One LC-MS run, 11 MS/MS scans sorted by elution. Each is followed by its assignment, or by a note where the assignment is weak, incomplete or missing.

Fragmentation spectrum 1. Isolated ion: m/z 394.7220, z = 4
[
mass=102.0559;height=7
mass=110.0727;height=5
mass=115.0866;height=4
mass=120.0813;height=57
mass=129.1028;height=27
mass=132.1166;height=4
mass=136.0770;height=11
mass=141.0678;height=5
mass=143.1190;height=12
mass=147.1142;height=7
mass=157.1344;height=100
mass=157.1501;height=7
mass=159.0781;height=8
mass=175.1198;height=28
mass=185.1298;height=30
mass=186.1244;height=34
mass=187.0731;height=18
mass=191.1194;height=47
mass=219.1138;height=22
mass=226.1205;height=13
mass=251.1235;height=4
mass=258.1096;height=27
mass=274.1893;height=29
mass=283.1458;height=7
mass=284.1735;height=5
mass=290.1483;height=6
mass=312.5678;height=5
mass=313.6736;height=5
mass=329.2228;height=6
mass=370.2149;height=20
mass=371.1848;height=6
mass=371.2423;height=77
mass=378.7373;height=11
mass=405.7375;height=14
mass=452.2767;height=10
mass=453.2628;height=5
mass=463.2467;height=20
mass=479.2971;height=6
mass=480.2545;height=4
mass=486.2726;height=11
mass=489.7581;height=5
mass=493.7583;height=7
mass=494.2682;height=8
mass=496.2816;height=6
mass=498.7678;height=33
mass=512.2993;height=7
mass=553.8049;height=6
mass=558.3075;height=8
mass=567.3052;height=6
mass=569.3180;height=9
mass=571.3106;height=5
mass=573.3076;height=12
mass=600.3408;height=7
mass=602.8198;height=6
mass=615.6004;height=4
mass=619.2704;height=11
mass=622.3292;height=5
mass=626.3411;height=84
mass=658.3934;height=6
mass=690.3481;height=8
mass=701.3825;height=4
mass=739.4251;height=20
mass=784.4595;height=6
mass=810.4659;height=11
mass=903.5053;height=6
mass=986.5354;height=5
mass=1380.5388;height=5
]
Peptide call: AFALKKDEVSDPVR at M+1 (99%)
Bonds covered: 8 of 13 | From protein: Periplasmic chaperone PpiD (C3Y92_03140, A0A4P6HMG5) | Precursor neutral mass: 1574.859 Da (M+1 peak)
Marked peaks: 102.06: E immonium, 120.08: F immonium, 175.12: y1, 186.12: y3^2, 191.12: a2, 219.11: b2, 274.19: y2, 290.15: b3, 371.24: y3, 486.27: y4, 573.31: y5, 602.82: b11^2, 903.51: b8

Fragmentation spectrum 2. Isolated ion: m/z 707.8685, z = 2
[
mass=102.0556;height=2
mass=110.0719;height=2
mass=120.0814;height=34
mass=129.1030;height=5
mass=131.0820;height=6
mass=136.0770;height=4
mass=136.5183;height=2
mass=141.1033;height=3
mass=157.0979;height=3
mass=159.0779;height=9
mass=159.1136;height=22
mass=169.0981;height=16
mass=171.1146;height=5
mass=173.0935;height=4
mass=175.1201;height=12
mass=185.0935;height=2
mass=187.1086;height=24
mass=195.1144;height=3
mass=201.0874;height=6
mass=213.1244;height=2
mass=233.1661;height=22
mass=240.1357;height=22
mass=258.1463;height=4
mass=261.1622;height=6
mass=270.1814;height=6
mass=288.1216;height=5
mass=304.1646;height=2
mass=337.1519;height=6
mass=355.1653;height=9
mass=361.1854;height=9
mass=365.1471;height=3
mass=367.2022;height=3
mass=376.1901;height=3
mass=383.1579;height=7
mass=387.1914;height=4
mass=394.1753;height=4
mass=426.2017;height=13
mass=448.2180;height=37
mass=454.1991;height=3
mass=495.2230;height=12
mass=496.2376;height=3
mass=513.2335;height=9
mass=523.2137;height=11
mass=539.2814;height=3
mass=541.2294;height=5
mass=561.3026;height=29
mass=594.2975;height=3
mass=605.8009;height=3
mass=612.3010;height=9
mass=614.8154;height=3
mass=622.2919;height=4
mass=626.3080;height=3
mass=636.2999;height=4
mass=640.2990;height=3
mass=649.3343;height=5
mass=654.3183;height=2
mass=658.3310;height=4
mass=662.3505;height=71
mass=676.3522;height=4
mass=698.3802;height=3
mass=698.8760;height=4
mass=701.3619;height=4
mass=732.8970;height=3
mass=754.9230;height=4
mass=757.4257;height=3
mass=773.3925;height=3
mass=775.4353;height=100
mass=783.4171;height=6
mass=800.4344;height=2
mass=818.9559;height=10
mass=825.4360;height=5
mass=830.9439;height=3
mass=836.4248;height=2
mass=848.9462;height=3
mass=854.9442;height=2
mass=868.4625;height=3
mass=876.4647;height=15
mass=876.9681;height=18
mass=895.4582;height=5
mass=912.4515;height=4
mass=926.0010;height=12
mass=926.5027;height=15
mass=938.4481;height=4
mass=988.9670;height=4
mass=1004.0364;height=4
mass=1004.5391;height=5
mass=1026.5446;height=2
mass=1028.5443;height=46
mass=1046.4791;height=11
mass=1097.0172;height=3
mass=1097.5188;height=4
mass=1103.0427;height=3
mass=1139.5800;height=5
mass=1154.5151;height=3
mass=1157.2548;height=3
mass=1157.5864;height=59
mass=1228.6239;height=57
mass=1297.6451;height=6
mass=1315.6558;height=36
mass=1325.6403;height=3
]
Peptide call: VSAEN(-nh3)GVLTISGER (70%); something else (30%)
Precursor neutral mass: 1413.722 Da
Marked peaks: 102.06: E immonium, 129.10: internal GV-28, 131.08: internal SA-28, 157.10: internal GV, 159.08: internal SA, 159.11: a2, 169.10: b2-18, 173.09: internal AE-28, 175.12: y1, 187.11: b2, 201.09: internal AE, 240.14: b3-18, 258.15: b3, 270.18: internal GVL, 288.12: internal SAE, 304.16: y2, 361.19: y3, 367.20: internal N(-nh3)GVL, 383.16: internal EN(-nh3)GV, 387.19: b4, 448.22: y4, 513.23: a6, 523.21: b6-18, 541.23: b6, 561.30: y5, 612.30: a7, 614.82: y12^2, 622.29: b7-18, 640.30: b7, 658.33: y13^2, 662.35: y6, 757.43: y7-18, 775.44: y7, 836.42: b9-18, 1028.54: y10, 1139.58: y11-18, 1157.59: y11, 1228.62: y12, 1297.65: y13-18, 1315.66: y13

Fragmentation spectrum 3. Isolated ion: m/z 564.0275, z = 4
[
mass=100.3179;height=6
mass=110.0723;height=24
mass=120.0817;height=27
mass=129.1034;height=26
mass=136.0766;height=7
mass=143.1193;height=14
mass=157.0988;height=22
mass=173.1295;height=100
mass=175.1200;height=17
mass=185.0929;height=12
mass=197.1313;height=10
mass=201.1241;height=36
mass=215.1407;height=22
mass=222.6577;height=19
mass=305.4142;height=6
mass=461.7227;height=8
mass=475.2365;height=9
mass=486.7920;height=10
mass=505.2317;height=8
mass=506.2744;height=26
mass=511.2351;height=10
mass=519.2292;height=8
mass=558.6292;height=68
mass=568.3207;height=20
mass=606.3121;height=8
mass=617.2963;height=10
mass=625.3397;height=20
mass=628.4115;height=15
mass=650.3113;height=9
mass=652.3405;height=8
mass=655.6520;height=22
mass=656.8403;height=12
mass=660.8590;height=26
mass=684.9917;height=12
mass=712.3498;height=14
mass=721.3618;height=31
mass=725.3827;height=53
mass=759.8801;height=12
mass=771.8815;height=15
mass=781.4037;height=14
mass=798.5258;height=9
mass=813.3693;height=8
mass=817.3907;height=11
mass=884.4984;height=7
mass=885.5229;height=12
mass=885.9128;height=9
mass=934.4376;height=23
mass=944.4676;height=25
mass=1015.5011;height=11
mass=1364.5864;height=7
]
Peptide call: SLSPPHFGYNHAYFQPAYR at M+1 (99%)
Bonds covered: 10 of 18 | From protein: Glycosyltransferase (C3Y92_19955, A0A4P6HTP5) | Precursor neutral mass: 2252.081 Da (M+1 peak)
Marked peaks: 110.07: H immonium, 120.08: F immonium, 136.08: Y immonium, 173.13: a2, 175.12: y1, 201.12: b2, 506.27: y4, 655.65: y16^3, 781.40: y6, 817.39: y13^2, 885.91: y14^2, 934.44: y15^2, 944.47: y7, 1015.50: y8

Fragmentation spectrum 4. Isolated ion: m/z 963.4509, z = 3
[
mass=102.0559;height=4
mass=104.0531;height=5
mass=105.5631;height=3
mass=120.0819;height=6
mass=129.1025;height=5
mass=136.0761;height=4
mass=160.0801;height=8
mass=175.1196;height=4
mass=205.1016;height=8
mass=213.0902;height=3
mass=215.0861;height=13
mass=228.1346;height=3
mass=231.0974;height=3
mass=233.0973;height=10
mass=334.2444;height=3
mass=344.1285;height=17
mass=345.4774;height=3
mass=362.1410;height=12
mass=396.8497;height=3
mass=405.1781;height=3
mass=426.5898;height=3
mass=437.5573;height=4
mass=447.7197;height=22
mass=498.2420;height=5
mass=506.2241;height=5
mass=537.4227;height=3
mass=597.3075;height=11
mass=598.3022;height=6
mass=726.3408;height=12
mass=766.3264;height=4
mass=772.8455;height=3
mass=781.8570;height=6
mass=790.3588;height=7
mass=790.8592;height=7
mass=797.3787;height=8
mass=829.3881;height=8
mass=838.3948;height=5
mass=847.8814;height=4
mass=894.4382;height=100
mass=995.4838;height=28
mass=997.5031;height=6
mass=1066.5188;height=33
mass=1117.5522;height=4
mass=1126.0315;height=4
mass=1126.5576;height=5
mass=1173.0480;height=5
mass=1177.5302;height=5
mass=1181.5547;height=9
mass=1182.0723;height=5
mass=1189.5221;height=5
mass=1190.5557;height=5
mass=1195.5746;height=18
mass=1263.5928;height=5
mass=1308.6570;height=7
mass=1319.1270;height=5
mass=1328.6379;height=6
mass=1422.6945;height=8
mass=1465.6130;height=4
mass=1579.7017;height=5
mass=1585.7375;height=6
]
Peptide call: MTEFQEQTGHLYNLEATPAEGTTYR at M+1 (99%)
Bonds covered: 15 of 24 | From protein: Ribonucleoside triphosphate reductase (C3Y92_01000, A0A4P6HQ04) | Precursor neutral mass: 2887.331 Da (M+1 peak)
Marked peaks: 102.06: E immonium, 104.05: M immonium, 120.08: F immonium, 136.08: Y immonium, 175.12: y1, 205.10: a2, 213.09: internal TE-18, 215.09: b2-18, 228.13: internal NL, 231.10: internal TE, 233.10: b2, 344.13: b3-18, 362.14: b3, 405.18: internal EFQ, 447.72: y8^2, 498.24: y9^2, 506.22: internal TEFQ, 597.31: y5, 726.34: y6, 790.36: b13^2, 790.86: b13^2 isotope, 797.38: y7, 894.44: y8, 995.48: y9, 997.50: y18^2, 1066.52: y10, 1126.03: y20^2, 1177.53: y11-18, 1181.55: y21-17^2, 1195.57: y11, 1263.59: y22^2, 1308.66: y12, 1319.13: y23-18^2, 1422.69: y13, 1465.61: b12, 1579.70: b13, 1585.74: y14

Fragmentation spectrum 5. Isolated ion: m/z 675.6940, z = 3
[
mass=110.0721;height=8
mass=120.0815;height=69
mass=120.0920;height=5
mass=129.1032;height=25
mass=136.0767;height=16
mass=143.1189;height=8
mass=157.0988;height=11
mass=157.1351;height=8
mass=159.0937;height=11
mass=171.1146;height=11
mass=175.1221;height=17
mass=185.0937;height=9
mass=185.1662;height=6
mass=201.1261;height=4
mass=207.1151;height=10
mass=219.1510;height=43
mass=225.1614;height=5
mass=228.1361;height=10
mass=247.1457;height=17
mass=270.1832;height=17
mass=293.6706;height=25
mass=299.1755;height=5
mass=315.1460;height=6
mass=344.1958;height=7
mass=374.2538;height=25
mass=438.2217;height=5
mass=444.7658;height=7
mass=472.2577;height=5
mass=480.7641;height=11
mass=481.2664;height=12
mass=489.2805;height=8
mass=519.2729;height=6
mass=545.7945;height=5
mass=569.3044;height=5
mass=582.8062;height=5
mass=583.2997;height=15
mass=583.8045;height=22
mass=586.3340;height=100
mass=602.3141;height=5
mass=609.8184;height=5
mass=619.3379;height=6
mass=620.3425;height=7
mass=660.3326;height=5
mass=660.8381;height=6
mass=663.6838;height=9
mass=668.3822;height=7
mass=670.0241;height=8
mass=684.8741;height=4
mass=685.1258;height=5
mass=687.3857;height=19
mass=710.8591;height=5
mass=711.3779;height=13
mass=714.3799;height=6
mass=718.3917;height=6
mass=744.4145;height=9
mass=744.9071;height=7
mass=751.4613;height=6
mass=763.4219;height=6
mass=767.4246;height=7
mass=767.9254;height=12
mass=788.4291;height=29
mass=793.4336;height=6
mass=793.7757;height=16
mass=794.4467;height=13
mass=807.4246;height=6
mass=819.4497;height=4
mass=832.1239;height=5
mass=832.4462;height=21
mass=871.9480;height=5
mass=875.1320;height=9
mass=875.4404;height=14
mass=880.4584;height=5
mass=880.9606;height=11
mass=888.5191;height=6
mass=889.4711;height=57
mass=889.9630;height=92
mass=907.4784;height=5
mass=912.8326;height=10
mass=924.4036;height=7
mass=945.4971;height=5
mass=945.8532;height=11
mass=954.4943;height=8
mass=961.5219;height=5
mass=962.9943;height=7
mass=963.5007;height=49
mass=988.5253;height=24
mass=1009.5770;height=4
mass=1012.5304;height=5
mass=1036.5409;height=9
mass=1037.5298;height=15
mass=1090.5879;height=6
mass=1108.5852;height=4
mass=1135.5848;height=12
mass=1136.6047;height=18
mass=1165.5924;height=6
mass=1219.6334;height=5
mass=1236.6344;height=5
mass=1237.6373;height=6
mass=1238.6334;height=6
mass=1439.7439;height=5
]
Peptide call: VFDEIRDIFTTTPDAKR at M+1 (99%)
Bonds covered: 12 of 16 | From protein: UvrABC system protein A (C3Y92_07605, A0A4P6HMB8) | Precursor neutral mass: 2024.060 Da (M+1 peak)
Marked peaks: 120.08: F immonium, 175.12: y1, 219.15: a2, 247.15: b2, 293.67: y5^2, 344.20: y6^2, 374.25: y3, 438.22: b7^2, 472.26: y4-17, 489.28: y4, 569.30: y5-17, 586.33: y5, 609.82: b10-18^2, 660.33: b11-18^2, 660.84: b11-17^2, 687.39: y6, 710.86: b12-18^2, 767.42: y13^2, 767.93: y13^2 isotope, 788.43: y7, 875.44: b7, 880.46: y15-18^2, 880.96: y15-17^2, 889.47: y8, 954.49: y16-17^2, 962.99: y16^2, 963.50: y16^2 isotope, 988.53: b8, 1012.53: p^2, 1036.54: y9, 1135.58: b9, 1236.63: b10, 1237.64: b10 isotope, 1238.63: b10 2nd isotope

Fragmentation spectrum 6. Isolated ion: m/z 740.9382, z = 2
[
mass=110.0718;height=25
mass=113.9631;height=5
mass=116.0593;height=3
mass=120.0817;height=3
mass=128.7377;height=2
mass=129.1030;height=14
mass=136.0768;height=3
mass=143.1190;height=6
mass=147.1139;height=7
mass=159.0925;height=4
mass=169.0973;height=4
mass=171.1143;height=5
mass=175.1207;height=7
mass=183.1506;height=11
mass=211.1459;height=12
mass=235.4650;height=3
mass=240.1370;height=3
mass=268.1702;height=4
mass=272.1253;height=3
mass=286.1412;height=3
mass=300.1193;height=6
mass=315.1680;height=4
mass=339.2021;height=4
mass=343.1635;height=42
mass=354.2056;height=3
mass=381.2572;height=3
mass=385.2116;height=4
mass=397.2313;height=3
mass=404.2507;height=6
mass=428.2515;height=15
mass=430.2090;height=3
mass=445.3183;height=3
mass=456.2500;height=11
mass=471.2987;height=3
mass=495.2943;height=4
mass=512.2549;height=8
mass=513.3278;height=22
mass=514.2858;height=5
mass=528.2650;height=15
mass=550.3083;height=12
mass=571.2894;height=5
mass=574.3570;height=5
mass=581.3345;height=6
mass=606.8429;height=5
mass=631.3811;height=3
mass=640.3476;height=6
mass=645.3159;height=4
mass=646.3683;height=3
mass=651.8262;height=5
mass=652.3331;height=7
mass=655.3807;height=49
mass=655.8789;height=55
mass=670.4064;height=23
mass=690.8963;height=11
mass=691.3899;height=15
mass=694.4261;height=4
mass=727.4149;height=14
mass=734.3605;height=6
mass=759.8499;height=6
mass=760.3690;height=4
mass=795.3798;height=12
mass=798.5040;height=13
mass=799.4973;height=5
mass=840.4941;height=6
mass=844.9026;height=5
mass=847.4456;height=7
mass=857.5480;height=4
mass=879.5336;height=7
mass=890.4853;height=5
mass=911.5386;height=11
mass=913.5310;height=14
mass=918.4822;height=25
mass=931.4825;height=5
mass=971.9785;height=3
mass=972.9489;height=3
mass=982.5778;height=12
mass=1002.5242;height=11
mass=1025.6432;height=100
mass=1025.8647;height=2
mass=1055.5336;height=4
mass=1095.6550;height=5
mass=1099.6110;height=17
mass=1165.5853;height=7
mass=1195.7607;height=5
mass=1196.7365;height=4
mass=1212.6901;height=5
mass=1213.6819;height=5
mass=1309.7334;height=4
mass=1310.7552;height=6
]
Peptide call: VAPLWDKPWLVR at M+1 (90%)
Bonds covered: 8 of 11 | From protein: Uncharacterized protein (C3Y92_08900, A0A4P6HKZ7) | Precursor neutral mass: 1479.862 Da (M+1 peak)
Marked peaks: 143.12: a2, 159.09: W immonium, 171.11: b2, 175.12: y1, 268.17: b3, 381.26: b4, 430.21: internal WDK, 512.25: internal PLWD, 550.31: y8^2, 606.84: y9^2, 640.35: internal PLWDK, 646.37: y10-18^2, 655.38: y10^2, 655.88: y10^2 isotope, 670.41: y5, 690.90: y11^2, 798.50: y6, 890.49: b8-17, 913.53: y7, 1099.61: y8, 1212.69: y9, 1309.73: y10

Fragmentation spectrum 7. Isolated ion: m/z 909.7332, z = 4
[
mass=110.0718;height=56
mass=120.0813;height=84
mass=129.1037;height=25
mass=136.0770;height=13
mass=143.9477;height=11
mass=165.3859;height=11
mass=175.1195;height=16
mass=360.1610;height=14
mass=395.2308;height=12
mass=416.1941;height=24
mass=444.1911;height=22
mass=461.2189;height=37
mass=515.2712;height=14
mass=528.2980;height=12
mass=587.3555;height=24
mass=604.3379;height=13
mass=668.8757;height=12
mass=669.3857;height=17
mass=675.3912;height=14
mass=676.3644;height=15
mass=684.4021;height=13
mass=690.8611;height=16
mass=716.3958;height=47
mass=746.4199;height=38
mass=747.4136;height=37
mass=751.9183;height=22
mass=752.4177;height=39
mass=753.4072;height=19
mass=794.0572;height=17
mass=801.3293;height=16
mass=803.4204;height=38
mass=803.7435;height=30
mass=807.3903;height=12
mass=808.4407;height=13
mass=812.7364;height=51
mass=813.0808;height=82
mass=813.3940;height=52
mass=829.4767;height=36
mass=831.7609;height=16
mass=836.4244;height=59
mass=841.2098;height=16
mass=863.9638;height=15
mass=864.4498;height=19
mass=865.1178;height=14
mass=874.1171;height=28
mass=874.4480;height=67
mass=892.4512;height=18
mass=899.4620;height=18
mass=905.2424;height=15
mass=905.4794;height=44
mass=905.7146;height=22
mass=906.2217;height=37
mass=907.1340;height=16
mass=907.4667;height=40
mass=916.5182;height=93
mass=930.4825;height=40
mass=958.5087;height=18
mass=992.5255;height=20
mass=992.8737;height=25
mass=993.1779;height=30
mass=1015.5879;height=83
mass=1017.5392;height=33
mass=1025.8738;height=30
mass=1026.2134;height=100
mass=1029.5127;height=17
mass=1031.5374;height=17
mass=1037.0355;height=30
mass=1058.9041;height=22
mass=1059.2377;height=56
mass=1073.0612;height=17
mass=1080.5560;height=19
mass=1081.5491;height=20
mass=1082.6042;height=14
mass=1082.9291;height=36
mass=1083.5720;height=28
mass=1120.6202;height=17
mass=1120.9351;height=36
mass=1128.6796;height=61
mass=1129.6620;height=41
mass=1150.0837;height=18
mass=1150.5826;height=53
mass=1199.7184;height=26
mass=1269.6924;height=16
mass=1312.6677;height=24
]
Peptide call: AGFNAVTTHITAVDRAHFYPEHALVSLELVAER at M+1 (90%)
Bonds covered: 17 of 32 | From protein: Pyridine nucleotide-disulfide oxidoreductase (C3Y92_14575, A0A4P6HMG7) | Precursor neutral mass: 3634.904 Da (M+1 peak)
Marked peaks: 110.07: H immonium, 120.08: F immonium, 136.08: Y immonium, 175.12: y1, 444.19: b5-17, 461.22: b5, 587.36: y5, 668.88: y12^2, 690.86: b14-18^2, 716.40: y6, 746.42: y19^3, 812.74: b22^3, 829.48: y7, 836.42: b23^3, 874.12: b24^3, 874.45: b24^3 isotope, 899.46: b9, 905.24: p-17^4, 907.13: b25^3, 907.47: b25^3 isotope, 916.52: y8, 958.51: y25^3, 1015.59: y9, 1025.87: y27^3, 1026.21: y27^3 isotope, 1037.04: b19^2, 1058.90: y28^3, 1059.24: y28^3 isotope, 1082.60: y29^3, 1082.93: y29^3 isotope, 1120.62: y30^3, 1128.68: y10, 1150.08: b21^2, 1150.58: b21^2 isotope, 1199.72: y11

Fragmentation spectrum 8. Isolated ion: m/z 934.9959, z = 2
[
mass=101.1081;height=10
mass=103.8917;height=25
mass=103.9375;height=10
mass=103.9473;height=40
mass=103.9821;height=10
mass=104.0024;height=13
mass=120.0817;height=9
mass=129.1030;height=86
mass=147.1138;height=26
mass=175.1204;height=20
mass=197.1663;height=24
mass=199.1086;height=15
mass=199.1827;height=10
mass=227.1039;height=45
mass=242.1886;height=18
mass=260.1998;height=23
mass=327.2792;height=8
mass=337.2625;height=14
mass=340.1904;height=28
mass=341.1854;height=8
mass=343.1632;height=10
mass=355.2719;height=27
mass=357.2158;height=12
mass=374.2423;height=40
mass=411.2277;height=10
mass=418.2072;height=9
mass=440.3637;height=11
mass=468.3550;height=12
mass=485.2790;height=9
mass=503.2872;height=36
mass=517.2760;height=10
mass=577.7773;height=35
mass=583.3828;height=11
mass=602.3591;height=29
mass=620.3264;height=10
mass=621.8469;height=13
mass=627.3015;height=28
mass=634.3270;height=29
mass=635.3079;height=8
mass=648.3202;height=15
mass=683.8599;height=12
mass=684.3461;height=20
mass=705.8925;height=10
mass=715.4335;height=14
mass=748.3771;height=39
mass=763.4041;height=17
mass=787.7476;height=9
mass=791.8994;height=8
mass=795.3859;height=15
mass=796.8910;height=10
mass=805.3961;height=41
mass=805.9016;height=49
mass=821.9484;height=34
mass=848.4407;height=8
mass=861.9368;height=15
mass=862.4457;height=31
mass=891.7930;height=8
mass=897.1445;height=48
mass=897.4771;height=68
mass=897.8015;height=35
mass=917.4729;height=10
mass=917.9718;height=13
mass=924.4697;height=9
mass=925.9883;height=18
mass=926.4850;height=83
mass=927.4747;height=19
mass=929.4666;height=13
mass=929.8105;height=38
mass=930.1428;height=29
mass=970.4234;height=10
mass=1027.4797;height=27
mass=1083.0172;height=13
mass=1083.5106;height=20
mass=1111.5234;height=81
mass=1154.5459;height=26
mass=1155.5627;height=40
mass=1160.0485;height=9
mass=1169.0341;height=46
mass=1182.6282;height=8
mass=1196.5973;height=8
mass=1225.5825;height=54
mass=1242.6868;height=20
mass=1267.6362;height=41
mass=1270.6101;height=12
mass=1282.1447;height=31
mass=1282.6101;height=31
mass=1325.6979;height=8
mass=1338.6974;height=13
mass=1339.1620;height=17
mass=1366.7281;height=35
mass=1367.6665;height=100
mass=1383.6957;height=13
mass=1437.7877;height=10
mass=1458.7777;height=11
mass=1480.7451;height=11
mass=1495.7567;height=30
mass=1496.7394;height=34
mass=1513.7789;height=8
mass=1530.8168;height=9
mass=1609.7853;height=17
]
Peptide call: PELATDNRQEIVENLK (99%)
Bonds covered: 10 of 15 | From protein: Small ribosomal subunit protein bS6 (rpsF, A0A4P6HLX1) | Precursor neutral mass: 1867.977 Da
Marked peaks: 101.11: K immonium, 129.10: y1-18, 147.11: y1, 199.11: a2, 227.10: b2, 242.19: y2-18, 260.20: y2, 340.19: b3, 343.16: internal VEN, 357.22: y3-17, 374.24: y3, 411.23: b4, 485.28: y4-18, 503.29: y4, 577.78: b10^2, 602.36: y5, 621.85: y10^2, 627.30: b6, 634.33: b11^2, 683.86: b12^2, 715.43: y6, 748.38: b13^2, 796.89: b14-17^2, 805.40: b14^2, 805.90: b14^2 isotope, 821.95: y14^2, 861.94: b15^2, 925.99: p-18^2, 926.49: p-17^2, 1154.55: b10, 1242.69: y10, 1267.64: b11, 1366.73: b12, 1458.78: y12, 1495.76: b13, 1609.79: b14

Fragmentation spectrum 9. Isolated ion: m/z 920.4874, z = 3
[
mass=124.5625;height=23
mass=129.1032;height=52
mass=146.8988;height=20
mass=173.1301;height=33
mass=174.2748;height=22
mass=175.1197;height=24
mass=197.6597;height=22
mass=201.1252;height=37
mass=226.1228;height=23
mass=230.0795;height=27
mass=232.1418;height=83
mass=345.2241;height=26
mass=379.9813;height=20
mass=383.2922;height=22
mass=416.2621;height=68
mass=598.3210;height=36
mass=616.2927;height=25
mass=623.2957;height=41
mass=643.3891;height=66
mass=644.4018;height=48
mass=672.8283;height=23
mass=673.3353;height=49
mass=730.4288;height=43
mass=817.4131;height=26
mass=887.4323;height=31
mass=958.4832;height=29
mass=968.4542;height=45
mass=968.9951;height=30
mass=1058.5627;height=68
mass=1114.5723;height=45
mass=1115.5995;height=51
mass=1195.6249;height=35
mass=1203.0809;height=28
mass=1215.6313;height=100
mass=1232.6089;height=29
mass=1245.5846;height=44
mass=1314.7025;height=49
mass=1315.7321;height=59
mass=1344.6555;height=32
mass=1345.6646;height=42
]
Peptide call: ISVDEDEKSLEVVVTDDQLNLAIGR at M+2 (90%)
Bonds covered: 11 of 24 | From protein: Transcription termination/antitermination protein NusA (nusA, A0A4P6HLR2) | Precursor neutral mass: 2758.440 Da (M+2 peak)
Marked peaks: 173.13: a2, 175.12: y1, 201.13: b2, 232.14: y2, 345.22: y3, 416.26: y4, 623.30: b11^2, 643.39: y6, 672.83: b12^2, 673.34: b12^2 isotope, 1114.57: y10, 1215.63: y11, 1245.58: b11, 1314.70: y12, 1344.66: b12, 1345.66: b12 isotope

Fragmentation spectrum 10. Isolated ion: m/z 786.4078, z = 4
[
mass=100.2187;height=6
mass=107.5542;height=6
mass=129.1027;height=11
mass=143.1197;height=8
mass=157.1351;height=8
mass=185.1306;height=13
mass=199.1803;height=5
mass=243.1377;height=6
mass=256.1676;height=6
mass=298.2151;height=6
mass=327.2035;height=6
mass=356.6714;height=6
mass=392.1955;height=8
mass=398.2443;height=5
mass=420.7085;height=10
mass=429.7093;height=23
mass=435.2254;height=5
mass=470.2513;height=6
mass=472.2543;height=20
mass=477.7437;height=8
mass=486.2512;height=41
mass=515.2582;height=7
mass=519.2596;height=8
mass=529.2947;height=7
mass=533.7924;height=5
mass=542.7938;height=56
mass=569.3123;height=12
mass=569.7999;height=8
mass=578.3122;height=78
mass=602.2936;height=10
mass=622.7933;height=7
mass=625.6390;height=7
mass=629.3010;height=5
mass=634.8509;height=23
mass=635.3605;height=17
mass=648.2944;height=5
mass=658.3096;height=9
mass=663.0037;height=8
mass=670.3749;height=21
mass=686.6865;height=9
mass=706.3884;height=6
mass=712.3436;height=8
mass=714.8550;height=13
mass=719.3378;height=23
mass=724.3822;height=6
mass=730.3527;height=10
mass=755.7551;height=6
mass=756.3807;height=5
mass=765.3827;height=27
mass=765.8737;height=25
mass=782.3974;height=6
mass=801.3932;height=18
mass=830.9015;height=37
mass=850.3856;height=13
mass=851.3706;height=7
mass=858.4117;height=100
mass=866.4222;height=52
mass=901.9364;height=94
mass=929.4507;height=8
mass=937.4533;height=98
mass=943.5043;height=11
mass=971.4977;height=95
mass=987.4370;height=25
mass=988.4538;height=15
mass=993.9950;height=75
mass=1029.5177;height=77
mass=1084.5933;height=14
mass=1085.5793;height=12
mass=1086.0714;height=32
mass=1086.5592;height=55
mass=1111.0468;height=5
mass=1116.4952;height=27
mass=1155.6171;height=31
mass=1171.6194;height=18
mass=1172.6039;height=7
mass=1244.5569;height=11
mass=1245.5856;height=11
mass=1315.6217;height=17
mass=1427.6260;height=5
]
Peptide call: RAGTENTAGIIALAAAMTLAKEHMAEENTR at M+1 (99%)
Bonds covered: 22 of 29 | From protein: Cysteine desulfurase (nifS, A0A4P6HKH4) | Precursor neutral mass: 3141.602 Da (M+1 peak)
Marked peaks: 157.14: internal IA-28, 185.13: internal IA, 256.17: internal ALA, 298.22: internal IIA, 327.20: internal ALAA, 356.67: b7-18^2, 392.20: b8-18^2, 420.71: b9-18^2, 429.71: b9^2, 477.74: b10-17^2, 486.25: b10^2, 515.26: b5, 519.26: y4, 533.79: b11-18^2, 542.79: b11^2, 569.31: b12-18^2, 569.80: b12-17^2, 578.31: b12^2, 622.79: y10^2, 629.30: b6, 634.85: b13^2, 648.29: y5, 658.31: y11^2, 663.00: y18^3, 670.37: b14^2, 686.69: y19^3, 712.34: b7-18, 714.86: y12^2, 719.34: y6, 724.38: y20^3, 730.35: b7, 756.38: y13-18^2, 765.38: y13^2, 801.39: b8, 830.90: y14^2, 850.39: y7, 858.41: b9, 866.42: y15^2, 901.94: y16^2, 937.45: y17^2, 943.50: a10, 971.50: b10, 987.44: y8, 994.00: y18^2, 1029.52: y19^2, 1084.59: b11, 1086.07: y20^2, 1116.50: y9, 1155.62: b12, 1244.56: y10, 1315.62: y11

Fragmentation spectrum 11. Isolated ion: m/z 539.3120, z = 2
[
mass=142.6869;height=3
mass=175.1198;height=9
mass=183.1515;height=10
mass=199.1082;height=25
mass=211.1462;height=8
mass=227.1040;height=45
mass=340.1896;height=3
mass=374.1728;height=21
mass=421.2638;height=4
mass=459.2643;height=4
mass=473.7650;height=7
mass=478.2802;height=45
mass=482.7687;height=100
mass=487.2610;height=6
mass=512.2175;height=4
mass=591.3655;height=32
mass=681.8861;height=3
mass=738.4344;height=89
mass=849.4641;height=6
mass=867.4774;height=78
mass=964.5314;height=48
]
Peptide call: IPEFLGFVR (99%)
Bonds covered: 6 of 8 | From protein: Chaperone protein HtpG (htpG, A0A4P6HHB8) | Precursor neutral mass: 1076.609 Da
Marked peaks: 175.12: y1, 183.15: a2, 199.11: internal PE-28, 211.15: b2, 227.10: internal PE, 340.19: b3, 374.17: internal PEF, 459.26: a4, 473.77: y8-18^2, 478.28: y4, 482.77: y8^2, 487.26: b4, 591.37: y5, 738.43: y6, 849.46: y7-18, 867.48: y7, 964.53: y8

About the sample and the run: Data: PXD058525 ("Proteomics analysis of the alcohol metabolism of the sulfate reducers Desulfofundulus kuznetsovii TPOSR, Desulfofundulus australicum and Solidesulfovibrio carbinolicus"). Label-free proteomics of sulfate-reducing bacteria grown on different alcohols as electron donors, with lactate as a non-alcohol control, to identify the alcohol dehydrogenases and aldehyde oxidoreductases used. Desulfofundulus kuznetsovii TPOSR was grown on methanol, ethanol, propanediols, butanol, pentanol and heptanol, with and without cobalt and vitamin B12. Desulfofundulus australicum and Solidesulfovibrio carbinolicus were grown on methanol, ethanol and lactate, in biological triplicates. Sample conditions: material: cells; genotype: wild type; treatment: electron donor: ethanol; dose: 20 mM; medium: sulfate basal medium with cobalt and vitamin B12; time: mid-exponential phase. The digest was prepared with trypsin. MS2 spectra: HCD, acquired on Orbitrap Exploris 480.